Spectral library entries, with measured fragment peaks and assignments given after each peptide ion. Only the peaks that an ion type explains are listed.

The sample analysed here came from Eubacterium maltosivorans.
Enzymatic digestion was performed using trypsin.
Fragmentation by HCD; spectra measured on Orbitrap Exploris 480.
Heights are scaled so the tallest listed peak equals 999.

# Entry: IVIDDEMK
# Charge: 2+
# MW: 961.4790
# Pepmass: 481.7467
Peak m/z, relative abundance, annotation
129.10, 332, y1-H2O
185.16, 999, a2
213.16, 177, b2
278.15, 152, y2
473.19, 138, IDDE internal
522.22, 142, y4
750.33, 880, y6
849.41, 272, y7
END
Conf.: 0.98

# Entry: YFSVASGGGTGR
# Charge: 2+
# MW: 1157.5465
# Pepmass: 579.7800
Peak m/z, relative abundance, annotation
120.08, 197, immonium F
136.08, 492, immonium Y
159.11, 72, SV-CO internal
187.11, 58, SV internal
207.11, 23, FS-CO internal
235.11, 34, FS internal
258.15, 31, SVA internal
283.14, 631, a2
311.14, 294, b2
316.16, 43, y3-NH3
334.17, 20, FSV internal
380.16, 252, b3-H2O
398.17, 153, b3
447.23, 64, y5
479.23, 40, b4-H2O
504.25, 268, y6
573.27, 17, y7-H2O
591.28, 635, y7
644.31, 29, y8-H2O
645.30, 23, y8-NH3
662.32, 904, y8
761.39, 242, y9
830.41, 43, y10-H2O
831.40, 23, y10-NH3
848.42, 999, y10
995.49, 82, y11
END
Conf.: 0.99